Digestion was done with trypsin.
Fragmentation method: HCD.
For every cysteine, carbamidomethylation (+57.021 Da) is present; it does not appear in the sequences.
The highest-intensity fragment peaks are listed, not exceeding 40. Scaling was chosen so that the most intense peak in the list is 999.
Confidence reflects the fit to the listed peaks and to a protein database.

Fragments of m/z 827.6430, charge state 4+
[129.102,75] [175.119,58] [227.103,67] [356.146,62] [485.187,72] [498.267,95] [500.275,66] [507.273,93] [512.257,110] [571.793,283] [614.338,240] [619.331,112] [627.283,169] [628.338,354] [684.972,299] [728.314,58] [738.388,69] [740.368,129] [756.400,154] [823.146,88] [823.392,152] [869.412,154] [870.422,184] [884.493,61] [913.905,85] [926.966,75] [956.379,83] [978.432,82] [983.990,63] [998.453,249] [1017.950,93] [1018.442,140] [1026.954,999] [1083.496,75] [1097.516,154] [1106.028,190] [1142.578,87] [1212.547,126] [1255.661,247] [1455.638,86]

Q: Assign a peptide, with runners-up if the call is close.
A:
1. EAGRLTQKEEIPEEELNEDVEEIDHAER (99%)

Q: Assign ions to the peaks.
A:
- 175.12: y1
- 512.26: y4
- 627.28: y5
- 740.37: y6
- 869.41: y7
- 998.45: y8
- 1097.52: y9
- 1212.55: y10
- 1455.64: y12
- 728.31: y12++
- 913.91: y15++
- 978.43: y16++
- 1026.95: y17++
- 684.97: y17+++
- 1083.50: y18++
- 628.34: b6
- 756.40: b7
- 884.49: b8
- 507.27: b9++
- 1142.58: b10
- 571.79: b10++
- 1255.66: b11
- 870.42: b15++
- 926.97: b16++
- 983.99: b17++
- 1106.03: b19++
- 1017.95: y17-H2O++
- 1018.44: y17-NH3++
- 738.39: b7-H2O
- 498.27: b9-H2O++
- 619.33: b11-H2O++
- 823.15: parent-H2O++++
- 823.39: parent-NH3++++
- 227.10: internal-PE
- 356.15: internal-PEE
- 485.19: internal-PEEE

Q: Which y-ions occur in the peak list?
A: y1, y4, y5, y6, y7, y8, y9, y10, y12, y15, y16, y17 and y18.